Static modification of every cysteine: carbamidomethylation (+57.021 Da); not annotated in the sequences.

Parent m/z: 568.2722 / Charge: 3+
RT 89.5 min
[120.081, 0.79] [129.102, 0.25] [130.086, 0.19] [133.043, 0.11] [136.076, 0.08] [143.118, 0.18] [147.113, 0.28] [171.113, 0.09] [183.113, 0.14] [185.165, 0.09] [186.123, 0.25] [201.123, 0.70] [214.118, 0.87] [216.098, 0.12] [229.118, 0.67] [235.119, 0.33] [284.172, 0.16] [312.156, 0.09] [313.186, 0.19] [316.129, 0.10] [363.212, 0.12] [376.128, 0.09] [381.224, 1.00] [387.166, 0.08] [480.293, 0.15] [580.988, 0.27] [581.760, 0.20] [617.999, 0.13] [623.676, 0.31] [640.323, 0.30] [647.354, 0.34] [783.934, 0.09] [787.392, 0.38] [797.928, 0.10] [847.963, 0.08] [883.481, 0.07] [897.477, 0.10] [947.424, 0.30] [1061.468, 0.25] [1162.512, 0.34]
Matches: {"(+43.01)-GIVEVTNCFCVPHK": "strong"}
Mods: carbamylation on the N-terminus; Error: -1.1 ppm; Intensity explained: 80%; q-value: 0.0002; Species: Trichoplusia ni; Observed mass: 1701.795 Da; Order not shown by the fragments: G1-I2, E4-V5
Peak annotations: 120.081 -> F immonium, 129.102 -> y1-H2O, 130.086 -> y1-NH3, 133.043 -> C(cam) immonium, 147.113 -> y1, 183.113 -> internal VT-H2O, 186.123 -> a2, 201.123 -> internal VT, 214.118 -> b2, 216.098 -> internal TN, 229.118 -> internal VE, 235.119 -> internal PH, 284.172 -> y2, 312.156 -> y5-NH3²⁺, 313.186 -> b3, 363.212 -> y3-H2O, 376.128 -> internal TNC, 381.224 -> y3, 480.293 -> y4, 581.760 -> y9²⁺, 640.323 -> y5, 787.392 -> y6, 947.424 -> y7, 1061.468 -> y8, 1162.512 -> y9

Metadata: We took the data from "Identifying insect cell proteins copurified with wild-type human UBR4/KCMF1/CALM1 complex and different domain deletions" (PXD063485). The material is from Trichoplusia ni. Recorded for this sample: strain: High Five cells; material: purified recombinant human UBR4/KCMF1/CALM1 complex with copurified insect proteins; extract: HisTrap affinity and size-exclusion purification. For digestion, trypsin was used. The instrument was Orbitrap Exploris 480, and the fragmentation method was HCD.